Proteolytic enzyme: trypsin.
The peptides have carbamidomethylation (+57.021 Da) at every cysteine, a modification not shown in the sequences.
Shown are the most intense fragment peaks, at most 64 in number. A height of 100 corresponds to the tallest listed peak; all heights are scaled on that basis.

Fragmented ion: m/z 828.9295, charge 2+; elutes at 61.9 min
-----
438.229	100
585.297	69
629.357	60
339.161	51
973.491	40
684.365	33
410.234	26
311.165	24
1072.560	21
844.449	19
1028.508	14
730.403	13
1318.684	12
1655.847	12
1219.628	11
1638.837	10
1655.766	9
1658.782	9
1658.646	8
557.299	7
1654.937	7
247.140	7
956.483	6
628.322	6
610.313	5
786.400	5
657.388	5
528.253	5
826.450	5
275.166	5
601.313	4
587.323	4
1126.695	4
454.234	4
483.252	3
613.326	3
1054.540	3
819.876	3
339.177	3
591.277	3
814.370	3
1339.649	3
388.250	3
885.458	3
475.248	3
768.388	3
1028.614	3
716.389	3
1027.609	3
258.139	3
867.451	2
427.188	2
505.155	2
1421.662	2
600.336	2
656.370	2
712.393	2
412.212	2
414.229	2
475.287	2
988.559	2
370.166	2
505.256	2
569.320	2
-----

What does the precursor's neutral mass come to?
Computed: 1655.844 Da. Method: (m/z − 1.00728) × 2.

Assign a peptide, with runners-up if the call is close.
[Gln->pyro-Glu]-QNIVFVENTPGSLQK (99%)

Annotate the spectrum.
int VF 247.140, y2-NH3 258.139, y2 275.166, a3 311.165, b3 339.161, int NTPG 370.166, y3 388.250, a4 410.234, b4 438.229, int VFVE 475.248, y4 475.287, int PGSLQ 483.252, a5 557.299, b5 585.297, y11-H2O^2+ 601.313, y11^2+ 610.313, y6 629.357, a6 656.370, b6 684.365, y7-H2O 712.393, y13^2+ 716.389, y7 730.403, y8-H2O 826.450, y8 844.449, y9-NH3 956.483, y9 973.491, b9 1028.508, y10-H2O 1054.540, y10 1072.560, y11 1219.628, y12 1318.684
Probable co-eluting peptide: LDGATAVSAVIPAIQTK, 2+, precursor 827.97. Ions: b7 628.322, y6 657.388, b10 885.458, y10 1027.609